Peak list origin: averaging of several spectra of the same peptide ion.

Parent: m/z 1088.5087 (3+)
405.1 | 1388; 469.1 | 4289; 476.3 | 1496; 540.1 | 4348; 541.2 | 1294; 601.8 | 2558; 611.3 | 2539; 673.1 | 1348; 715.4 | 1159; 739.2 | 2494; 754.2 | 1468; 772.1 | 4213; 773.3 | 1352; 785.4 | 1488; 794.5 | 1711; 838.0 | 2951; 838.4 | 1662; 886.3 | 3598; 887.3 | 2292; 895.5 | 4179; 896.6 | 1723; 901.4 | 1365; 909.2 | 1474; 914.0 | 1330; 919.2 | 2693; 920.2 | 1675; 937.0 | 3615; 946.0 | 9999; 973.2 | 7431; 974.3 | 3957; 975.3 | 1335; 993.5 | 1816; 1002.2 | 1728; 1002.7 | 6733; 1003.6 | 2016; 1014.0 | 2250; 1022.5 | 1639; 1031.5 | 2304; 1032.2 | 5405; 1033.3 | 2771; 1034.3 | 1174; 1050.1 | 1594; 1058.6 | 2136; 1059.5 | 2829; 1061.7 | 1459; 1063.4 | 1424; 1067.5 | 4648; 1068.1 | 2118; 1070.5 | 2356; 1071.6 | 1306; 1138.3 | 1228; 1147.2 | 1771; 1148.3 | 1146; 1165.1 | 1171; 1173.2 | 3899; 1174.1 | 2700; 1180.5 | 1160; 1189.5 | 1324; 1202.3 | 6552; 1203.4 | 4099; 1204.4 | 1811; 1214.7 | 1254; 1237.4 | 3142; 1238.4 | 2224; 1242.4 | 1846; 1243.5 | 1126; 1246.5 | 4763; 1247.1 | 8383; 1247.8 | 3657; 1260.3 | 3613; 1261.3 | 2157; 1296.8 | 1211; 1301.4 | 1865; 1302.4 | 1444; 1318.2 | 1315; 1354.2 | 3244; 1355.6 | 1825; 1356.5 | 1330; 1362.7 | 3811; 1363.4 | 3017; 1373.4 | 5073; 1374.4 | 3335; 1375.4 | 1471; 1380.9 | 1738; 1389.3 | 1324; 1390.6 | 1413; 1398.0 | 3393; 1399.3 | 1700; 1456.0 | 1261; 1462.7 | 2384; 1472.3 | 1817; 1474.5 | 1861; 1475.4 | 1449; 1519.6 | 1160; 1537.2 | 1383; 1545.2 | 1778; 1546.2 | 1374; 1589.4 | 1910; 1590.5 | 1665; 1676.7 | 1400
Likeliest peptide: LLDSEDVFIDLLTDSGTGAVTQSM[Oxidation]QAAM[Oxidation]M[Oxidation]R, probability 99%
Modifications: oxidation on M24, oxidation on M28 and oxidation on M29 | Molecular formula: C135H223N35O52S3 | Calculated monoisotopic mass: 3262.5043 Da | Protein: Tryptophanase (tnaA, P0A853) | Location: 40-69
Labelled peaks:
ion	m/z
y18++	946.0
y8	973.2
y19++	1002.7
y10	1202.3
b9	1032.2
b12	1373.4
y23++	1246.5
y4	540.1
y3	469.1
b7	772.1
y17++	895.5
y10 M+1	1203.4
y8 M+1	974.3
y22++	1173.2
b26++	1362.7
b11	1260.3
y7	886.3
b27++	1398.0
b12 M+1	1374.4
y16++	838.0
b9 M+1	1033.3
b8	919.2
y10++	601.8
y6	739.2
b28-H2O++	1462.7
b20++	1031.5
y7 M+1	887.3
b11 M+1	1261.3
y11	1301.4
b13	1474.5
b11-H2O	1242.4
b29++	1545.2
b10	1147.2
y15++	794.5
b8 M+1	920.2
b20-H2O++	1022.5
b7-H2O	754.2
b13 M+1	1475.4
y11 M+1	1302.4
b15	1676.7
b6	673.1
b23++	1189.5
y4 M+1	541.2
b10 M+1	1148.3
b11-H2O M+1	1243.5

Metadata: organism=Escherichia coli. Fragmentation was done with CID. Low-resolution MS/MS; allow 0.5 m/z on fragment masses.